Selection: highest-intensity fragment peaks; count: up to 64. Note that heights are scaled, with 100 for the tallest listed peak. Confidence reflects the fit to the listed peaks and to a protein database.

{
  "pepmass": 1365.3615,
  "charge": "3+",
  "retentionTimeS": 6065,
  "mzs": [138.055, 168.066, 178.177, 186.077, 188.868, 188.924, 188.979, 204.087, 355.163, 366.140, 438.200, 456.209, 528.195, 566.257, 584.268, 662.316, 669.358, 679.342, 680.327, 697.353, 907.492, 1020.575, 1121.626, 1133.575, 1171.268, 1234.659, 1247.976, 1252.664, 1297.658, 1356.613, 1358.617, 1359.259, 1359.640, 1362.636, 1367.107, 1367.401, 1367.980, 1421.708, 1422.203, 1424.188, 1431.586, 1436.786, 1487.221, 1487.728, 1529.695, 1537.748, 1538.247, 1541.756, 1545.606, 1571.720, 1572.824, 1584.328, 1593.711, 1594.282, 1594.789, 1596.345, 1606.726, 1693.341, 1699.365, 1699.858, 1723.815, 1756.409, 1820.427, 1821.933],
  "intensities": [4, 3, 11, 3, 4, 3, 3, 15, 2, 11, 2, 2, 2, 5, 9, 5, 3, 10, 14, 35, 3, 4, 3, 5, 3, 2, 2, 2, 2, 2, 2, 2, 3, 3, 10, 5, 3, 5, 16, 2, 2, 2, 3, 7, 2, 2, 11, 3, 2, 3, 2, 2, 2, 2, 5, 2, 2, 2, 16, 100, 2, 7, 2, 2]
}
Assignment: N[Ammonia-loss]GSITQIPILTMPNDDITHPIPDLTGYITEGQIYVDR [very low, 35%]; alternatively other [medium, 65%]
Measured neutral mass: 4093.063 Da
Interpreted peaks: 1421.708 = y25^2; 1487.221 = y26^2; 1537.748 = y27^2; 1594.282 = y28^2; 1699.365 = y30^2; 355.163 = b4; 456.209 = b5; 584.268 = b6; 697.353 = b7; 907.492 = b9; 1020.575 = b10; 1121.626 = b11; 1252.664 = b12; 438.200 = b5-H2O; 566.257 = b6-H2O; 679.342 = b7-H2O; 680.327 = b7-NH3; 1234.659 = b12-H2O; 669.358 = a7; 1487.728 = y26^2 isotope; 1594.789 = y28^2 isotope

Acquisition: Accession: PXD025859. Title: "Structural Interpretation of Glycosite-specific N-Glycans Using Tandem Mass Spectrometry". Conditions of this sample: organism: Mus musculus; material: brain; treatment: sialidase. Proteolysis was carried out with trypsin. Mass spectrometer Orbitrap Fusion Lumos, fragmentation HCD.